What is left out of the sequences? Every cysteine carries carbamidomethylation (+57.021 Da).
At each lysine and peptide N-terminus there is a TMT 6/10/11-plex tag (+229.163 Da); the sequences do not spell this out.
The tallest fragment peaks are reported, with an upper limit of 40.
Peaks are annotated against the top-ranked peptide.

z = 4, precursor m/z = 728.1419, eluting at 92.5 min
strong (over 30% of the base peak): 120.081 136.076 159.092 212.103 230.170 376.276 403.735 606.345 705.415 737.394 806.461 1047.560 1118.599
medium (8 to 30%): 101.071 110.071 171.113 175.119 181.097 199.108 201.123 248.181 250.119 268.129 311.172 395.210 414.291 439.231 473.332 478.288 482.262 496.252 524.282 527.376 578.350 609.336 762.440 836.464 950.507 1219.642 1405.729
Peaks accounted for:
y1 +R: 175.119
y4 +TGY: 496.252
y5 +L: 609.336
y6 +Q: 737.394
y7 +V: 836.464
y8 +N: 950.507
y9 +P: 1047.560
y9(2+): 524.282
y10 +A: 1118.599
y11 +T: 1219.642
y12 +W: 1405.729
b2 +FT: 478.288
b3 +Q: 606.345
b4 +V: 705.415
b5 +T: 806.461
a3: 578.350
int(TP-CO): 171.113
int(TP-H2O): 181.097
int(TP): 199.108
int(VT): 201.123
int(PN): 212.103
int(PNV): 311.172
int(PNVQ): 439.231
immonium Q: 101.071
immonium F: 120.081
immonium Y: 136.076
immonium W: 159.092
cleaved tag: 230.170
Putative peptide: FTQVTPTSLTAQWTAPNVQLTGYR (confidence 0.99)
Mods: only the fixed ones
Chemical formula: C129[13C]4H206N33[15N]O39
Theoretical neutral mass: 2908.5286 Da
Error: +3.4 ppm
Explained intensity: 81%
Backbone bonds with an ion: 14 of 23
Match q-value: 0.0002
Residues whose order the peaks leave open: F1-T2, P6-Q12, T21-Y23

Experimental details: The material is from Canis lupus. Conditions of this sample: material: serum. Proteolysis was carried out with trypsin. Recorded on Q Exactive.